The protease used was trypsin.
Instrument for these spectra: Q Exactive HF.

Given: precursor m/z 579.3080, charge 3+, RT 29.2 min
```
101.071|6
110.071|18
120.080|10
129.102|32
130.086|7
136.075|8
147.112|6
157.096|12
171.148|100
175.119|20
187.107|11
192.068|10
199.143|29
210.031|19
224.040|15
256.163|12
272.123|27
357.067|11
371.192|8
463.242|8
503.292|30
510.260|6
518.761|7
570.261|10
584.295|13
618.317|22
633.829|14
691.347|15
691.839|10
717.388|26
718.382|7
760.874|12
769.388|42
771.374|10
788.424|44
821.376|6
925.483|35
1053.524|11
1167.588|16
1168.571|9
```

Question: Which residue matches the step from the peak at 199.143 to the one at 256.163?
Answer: The peaks are 57.020 apart, matching glycine (G) with residue mass 57.021.

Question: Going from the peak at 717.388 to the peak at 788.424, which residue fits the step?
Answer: The spacing of 71.036 matches alanine (A), whose residue mass is 71.037.

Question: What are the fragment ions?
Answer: immonium Q = 101.071, immonium H = 110.071, VG-CO internal = 129.102, VG internal = 157.096, a(2) = 171.148, y(1) = 175.119, b(2) = 199.143, b(3) = 256.163, GVD internal = 272.123, VGVD internal = 371.192, y(8)++ = 463.242, y(4) = 503.292, b(10)++ = 510.260, y(9)-NH3++ = 518.761, y(10)++ = 584.295, y(5) = 618.317, y(11)++ = 633.829, y(12)++ = 691.347, y(6) = 717.388, y(14)-NH3++ = 760.874, y(14)++ = 769.388, y(7) = 788.424, y(8) = 925.483, y(10) = 1167.588

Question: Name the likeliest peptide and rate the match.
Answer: VVGVDVNQHAVDTINR [secure]